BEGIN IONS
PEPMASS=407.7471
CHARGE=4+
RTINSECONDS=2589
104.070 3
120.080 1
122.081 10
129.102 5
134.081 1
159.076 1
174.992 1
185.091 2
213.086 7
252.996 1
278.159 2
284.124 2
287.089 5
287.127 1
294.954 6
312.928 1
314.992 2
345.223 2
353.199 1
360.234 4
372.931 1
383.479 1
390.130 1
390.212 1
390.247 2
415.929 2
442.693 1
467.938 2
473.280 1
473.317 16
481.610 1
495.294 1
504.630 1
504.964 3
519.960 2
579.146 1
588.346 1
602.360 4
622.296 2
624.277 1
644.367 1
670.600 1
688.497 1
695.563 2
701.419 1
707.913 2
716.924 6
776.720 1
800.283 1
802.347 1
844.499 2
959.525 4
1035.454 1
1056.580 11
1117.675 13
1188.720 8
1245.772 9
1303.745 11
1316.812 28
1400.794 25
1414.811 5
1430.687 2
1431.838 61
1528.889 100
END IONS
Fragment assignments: {"1528.889": "y(13)", "1431.838": "y(12)", "1316.812": "y(11)", "473.317": "y(4)", "1117.675": "y(9)", "1245.772": "y(10)", "213.086": "int. PD", "1414.811": "y(12)-NH3", "129.102": "y(1)-H2O", "360.234": "y(3)", "185.091": "int. PD-CO", "707.913": "y(12)-NH3 2+", "284.124": "int. PDA", "415.929": "y(10) 3+", "588.346": "y(5)", "120.080": "immonium F"}
Interpretation: VPDAKIRIFDLGRK, 99%
Molecular formula: C74H126N22O19 | Precursor error: +1.4 ppm | Bonds covered: 8 of 13 | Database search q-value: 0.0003 | Precursor neutral mass: 1626.959 Da

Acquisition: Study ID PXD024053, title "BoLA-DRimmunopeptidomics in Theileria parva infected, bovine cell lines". The sample originates from Bos taurus. Digestion: none; peptides measured without protease treatment.